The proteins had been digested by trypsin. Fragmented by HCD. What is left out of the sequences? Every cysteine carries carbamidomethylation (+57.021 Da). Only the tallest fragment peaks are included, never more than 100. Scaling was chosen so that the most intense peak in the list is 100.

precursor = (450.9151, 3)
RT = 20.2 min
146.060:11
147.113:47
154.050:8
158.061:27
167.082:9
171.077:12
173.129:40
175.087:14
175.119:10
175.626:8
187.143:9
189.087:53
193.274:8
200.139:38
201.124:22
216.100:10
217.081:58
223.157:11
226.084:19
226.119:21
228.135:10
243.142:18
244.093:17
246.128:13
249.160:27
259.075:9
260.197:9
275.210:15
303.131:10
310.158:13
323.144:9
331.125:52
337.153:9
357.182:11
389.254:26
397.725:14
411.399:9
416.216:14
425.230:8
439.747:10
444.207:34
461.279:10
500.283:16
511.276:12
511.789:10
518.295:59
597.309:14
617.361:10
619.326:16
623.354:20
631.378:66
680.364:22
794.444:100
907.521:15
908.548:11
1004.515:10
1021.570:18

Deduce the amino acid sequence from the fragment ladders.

The neutral mass calculated from the precursor m/z 450.9151 and charge 3+ is 1349.723 Da.

y-ion series, C-terminus onward, starting at 19.018 (water plus a proton):
y1 147.113: +128.095 = K
y2 275.210: +128.097 = K
y3 389.254: +114.044 = N
y4 518.295: +129.041 = E
y5 631.378: +113.083 = L/I
y6 794.444: +163.066 = Y
y7 907.521: +113.077 = L/I
y8 1021.570: +114.049 = N
Final y -> MH+: 329.16 = a gap, not read here

In the b series, reading runs from the N-terminus and begins at a proton (1.007):
b2 201.124: +200.117 = a gap that may be L/I + S, or T + V (this step gives no order)
b4 444.207: +243.083 = a gap that may be D + Q, or E + N, or G + W (this step gives no order)

Between the cleavages of b 201.124 and y 1021.570, by the precursor mass: 129.04 = E

That gives {200.117}ENLYLENKK; these steps do not settle the rest. I and L are not distinguished.

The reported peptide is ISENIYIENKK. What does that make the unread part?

IS weighs 200.116, for the gap of 200.117.
Peptide mass: 1349.719 Da (calculated).

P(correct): 99%
Matched peaks: y6 = 794.444; y5 = 631.378; y4 = 518.295; int(SE) = 217.081; int(SE-28) = 189.087; int(SEN) = 331.125; y1 = 147.113; a2 = 173.129; int(NI-28) = 200.139; b4 = 444.207; y3 = 389.254; b2 = 201.124; int(EN-18) = 226.084; y8 = 1021.570; int(EN) = 244.093; y10^2+ = 619.326; y4-18 = 500.283; y7 = 907.521; y2 = 275.210; y6^2+ = 397.725; a4 = 416.216; int(NI) = 228.135; int(EN-28) = 216.100